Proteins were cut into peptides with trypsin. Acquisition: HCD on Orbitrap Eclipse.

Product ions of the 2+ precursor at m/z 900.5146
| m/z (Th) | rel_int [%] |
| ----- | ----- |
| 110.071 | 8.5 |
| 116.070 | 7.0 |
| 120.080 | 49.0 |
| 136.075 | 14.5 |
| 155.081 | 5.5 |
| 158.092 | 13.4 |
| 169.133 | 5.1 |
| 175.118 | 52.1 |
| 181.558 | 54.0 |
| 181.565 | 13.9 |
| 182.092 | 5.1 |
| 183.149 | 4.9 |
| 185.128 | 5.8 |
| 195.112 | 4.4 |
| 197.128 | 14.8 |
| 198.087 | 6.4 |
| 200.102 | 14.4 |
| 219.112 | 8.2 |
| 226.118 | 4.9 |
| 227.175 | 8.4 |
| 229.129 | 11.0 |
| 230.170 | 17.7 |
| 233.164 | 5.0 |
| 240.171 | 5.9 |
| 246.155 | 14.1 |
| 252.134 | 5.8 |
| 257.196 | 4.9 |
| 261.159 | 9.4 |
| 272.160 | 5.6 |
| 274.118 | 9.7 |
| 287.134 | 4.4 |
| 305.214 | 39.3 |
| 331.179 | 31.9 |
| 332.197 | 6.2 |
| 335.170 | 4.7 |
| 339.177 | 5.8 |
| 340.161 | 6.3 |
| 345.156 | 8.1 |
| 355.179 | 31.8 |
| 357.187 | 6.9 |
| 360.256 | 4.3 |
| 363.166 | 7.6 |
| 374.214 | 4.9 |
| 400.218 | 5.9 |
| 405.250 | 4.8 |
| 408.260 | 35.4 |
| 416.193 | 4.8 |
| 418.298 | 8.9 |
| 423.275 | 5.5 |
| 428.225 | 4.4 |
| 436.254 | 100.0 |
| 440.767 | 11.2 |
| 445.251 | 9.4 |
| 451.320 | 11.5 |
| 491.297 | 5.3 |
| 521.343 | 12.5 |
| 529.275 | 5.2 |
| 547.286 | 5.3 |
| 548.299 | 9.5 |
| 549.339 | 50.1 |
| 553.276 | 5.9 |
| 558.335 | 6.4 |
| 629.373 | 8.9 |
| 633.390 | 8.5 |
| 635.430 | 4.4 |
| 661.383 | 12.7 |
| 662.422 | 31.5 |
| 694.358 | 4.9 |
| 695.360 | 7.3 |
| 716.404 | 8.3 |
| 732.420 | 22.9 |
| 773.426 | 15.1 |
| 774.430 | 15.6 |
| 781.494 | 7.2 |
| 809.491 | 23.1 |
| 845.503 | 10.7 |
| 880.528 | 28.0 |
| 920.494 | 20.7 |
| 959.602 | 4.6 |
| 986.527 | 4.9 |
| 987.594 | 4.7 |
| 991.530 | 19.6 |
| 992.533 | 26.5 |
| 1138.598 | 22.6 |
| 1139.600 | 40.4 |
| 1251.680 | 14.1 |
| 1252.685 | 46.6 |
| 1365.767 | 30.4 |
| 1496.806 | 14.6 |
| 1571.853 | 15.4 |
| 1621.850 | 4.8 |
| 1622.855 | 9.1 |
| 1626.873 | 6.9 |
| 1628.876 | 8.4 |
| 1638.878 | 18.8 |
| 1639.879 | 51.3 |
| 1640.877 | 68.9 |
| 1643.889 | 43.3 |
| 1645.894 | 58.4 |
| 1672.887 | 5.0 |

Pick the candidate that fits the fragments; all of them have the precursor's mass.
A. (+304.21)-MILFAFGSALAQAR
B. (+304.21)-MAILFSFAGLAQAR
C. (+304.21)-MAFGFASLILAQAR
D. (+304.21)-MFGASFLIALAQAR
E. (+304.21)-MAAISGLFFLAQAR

Result: A, (+304.21)-MILFAFGSALAQAR. The b and y ions that match come to 17 for A, 8 for B, 6 for C, 7 for D and 6 for E.

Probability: 99%
Ion assignments: {"120.080": "immonium F", "158.092": "y1-NH3", "175.118": "y1", "229.129": "y2-NH3", "246.155": "y2", "272.160": "internal SAL", "305.214": "whole tag", "332.197": "internal LFA", "357.187": "y3-NH3", "363.166": "internal AFGS", "374.214": "y3", "408.260": "a1", "428.225": "y4-NH3", "436.254": "b1", "445.251": "y4", "521.343": "a2", "549.339": "b2", "558.335": "y5", "629.373": "y6", "662.422": "b3", "716.404": "y7", "773.426": "y8", "781.494": "a4", "809.491": "b4", "880.528": "b5", "920.494": "y9", "991.530": "y10", "1138.598": "y11", "1251.680": "y12"}